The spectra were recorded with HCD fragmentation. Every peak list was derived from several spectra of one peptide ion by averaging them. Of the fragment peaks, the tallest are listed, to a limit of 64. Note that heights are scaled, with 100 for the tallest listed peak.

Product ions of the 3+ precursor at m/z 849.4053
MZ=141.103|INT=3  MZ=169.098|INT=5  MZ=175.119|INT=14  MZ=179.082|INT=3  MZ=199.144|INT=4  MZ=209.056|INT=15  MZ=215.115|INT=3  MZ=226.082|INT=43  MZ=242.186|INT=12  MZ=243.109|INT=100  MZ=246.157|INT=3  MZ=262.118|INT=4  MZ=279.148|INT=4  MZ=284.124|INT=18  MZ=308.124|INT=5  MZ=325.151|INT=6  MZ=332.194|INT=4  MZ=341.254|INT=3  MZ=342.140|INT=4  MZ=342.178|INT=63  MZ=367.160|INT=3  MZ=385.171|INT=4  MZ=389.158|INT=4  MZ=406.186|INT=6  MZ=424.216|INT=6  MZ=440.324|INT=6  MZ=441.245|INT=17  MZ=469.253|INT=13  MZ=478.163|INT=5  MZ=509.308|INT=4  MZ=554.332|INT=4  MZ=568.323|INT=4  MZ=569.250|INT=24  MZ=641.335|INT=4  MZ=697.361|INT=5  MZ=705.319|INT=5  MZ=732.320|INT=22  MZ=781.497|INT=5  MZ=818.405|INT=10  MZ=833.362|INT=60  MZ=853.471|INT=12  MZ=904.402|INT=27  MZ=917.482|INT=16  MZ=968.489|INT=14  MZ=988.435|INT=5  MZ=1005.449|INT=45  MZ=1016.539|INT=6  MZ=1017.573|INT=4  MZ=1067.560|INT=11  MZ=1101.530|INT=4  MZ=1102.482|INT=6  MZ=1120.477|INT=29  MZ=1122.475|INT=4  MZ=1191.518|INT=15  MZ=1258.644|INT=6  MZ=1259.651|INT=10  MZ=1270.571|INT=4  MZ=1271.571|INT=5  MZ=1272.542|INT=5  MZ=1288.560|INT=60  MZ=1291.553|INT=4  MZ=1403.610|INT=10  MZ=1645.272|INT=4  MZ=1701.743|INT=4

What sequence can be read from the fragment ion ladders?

The precursor sits at m/z 849.4053 with charge 3+, so the neutral mass is 2545.194 Da.

Start at 19.018 (water plus a proton) and follow the y series from the C-terminus:
y1 175.119: +156.101 = R
y2 246.157: +71.038 = A
y 406.186: +160.029 = perhaps C + G (order unknown)
y 569.250: +163.064 = Y
y 732.320: +163.070 = Y
y 833.362: +101.042 = T
y 904.402: +71.040 = A
y 1005.449: +101.047 = T
y 1120.477: +115.028 = D
y 1191.518: +71.041 = A
y 1288.560: +97.042 = P
Last y -> MH+ (whole peptide): 1257.64 = a gap of unknown composition

Reading from the N-terminal end, the b series starts at a proton (1.007):
b2 243.109: +242.102 = perhaps N + Q (order unknown)
b3 342.178: +99.069 = V
b4 441.245: +99.067 = V
b5 554.332: +113.087 = L/I
b7 781.497: +227.165 = perhaps K + V (order unknown)
b 1258.644: +477.147 = a gap of unknown composition

Sequence with mass gaps: [242.102 Da]VVL[227.165 Da][477.147 Da]PADTATYY[160.029 Da]AR. Any L could be I.

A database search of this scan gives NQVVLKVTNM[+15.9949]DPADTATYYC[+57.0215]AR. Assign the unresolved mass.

242.102 = NQ (calculated 242.102)
227.165 = KV (calculated 227.163)
477.147 = TNM[+15.9949]D (calculated 477.153)
160.029 = C[+57.0215] (calculated 160.031)
The peptide's calculated mass is 2545.194 Da.

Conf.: 99%
Interpreted peaks: 141.10 is internal-PA-CO, 169.10 is internal-PA, 175.12 is y1, 199.14 is internal-VV, 215.12 is a2, 226.08 is b2-NH3, 242.19 is internal-LK, 243.11 is b2, 246.16 is y2, 284.12 is internal-DPA, 325.15 is b3-NH3, 341.25 is internal-VLK, 342.18 is b3, 385.17 is internal-PADT, 389.16 is y3-NH3, 406.19 is y3, 424.22 is b4-NH3, 440.32 is internal-VVLK, 441.25 is b4, 478.16 is internal-TNM[+15.9949]D, 554.33 is b5, 569.25 is y4, 732.32 is y5, 781.50 is b7, 833.36 is y6, 904.40 is y7, 988.44 is y8-NH3, 1005.45 is y8, 1102.48 is y9-H2O, 1120.48 is y9, 1191.52 is y10, 1258.64 is b11, 1270.57 is y11-H2O, 1271.57 is y11-H2O iso1, 1288.56 is y11, 1403.61 is y12, 1701.74 is y15-CH4SO